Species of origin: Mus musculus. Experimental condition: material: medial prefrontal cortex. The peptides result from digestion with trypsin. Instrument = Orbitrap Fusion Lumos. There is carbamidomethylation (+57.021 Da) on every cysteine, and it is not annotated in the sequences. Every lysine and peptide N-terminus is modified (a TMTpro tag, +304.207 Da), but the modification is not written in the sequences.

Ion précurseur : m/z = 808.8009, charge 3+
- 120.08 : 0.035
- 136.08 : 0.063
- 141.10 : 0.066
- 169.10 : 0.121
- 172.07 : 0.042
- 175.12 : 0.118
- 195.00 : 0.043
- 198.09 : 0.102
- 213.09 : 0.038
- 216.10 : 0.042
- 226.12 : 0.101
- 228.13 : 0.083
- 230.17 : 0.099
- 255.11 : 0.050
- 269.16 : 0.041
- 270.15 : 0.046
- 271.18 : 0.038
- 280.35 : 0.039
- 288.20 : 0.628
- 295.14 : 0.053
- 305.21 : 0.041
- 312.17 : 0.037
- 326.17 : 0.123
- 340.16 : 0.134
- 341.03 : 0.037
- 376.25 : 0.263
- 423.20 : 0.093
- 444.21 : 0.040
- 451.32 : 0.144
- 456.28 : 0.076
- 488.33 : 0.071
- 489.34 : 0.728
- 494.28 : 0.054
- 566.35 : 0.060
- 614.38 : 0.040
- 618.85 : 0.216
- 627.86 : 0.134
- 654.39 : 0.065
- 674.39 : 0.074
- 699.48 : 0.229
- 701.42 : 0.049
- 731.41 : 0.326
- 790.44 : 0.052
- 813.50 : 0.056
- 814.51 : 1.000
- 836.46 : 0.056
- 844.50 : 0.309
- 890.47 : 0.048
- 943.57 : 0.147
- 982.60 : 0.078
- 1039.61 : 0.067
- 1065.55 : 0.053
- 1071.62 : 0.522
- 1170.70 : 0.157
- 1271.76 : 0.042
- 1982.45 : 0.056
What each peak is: y(1) = 175.12, y(2) = 288.20, y(6) = 674.39, y(7) = 731.41, y(8) = 844.50, y(9) = 943.57, y(11) = 1071.62, y(12) = 1170.70, b(1) = 376.25, b(2) = 489.34, b(4) = 699.48, b(5) = 814.51, b(7) = 982.60, b(8) = 1039.61, y(2)-NH3 = 271.18, y(13)-NH3++ = 627.86, int. PA-CO = 141.10, int. PA = 169.10, int. GN = 172.07, int. NT-H2O = 198.09, int. DP = 213.09, int. NT = 216.10, int. PAG = 226.12, int. VGA = 228.13, int. PLD = 326.17, int. PAGN = 340.16, cleaved tag = 305.21
Candidate: ALPLDPAGNTVGAVIGSALDLR 99%
Modified residues: only the fixed ones
Elemental formula: C101[13C]7H183N27[15N]2O33
Calculated mass: 2423.3709 Da
Explained intensity: 76%
Bond coverage: 14 of 21
Protein match: Putative E3 ubiquitin-protein ligase UNKL (Unkl, Q5FWH2)
Residues: 405-426
Species: Mus musculus
Precursor neutral mass: 2423.381 Da
Stretches of unproven order: P3-L4, P6-A7, N9-T10, G12-A13, S17-D20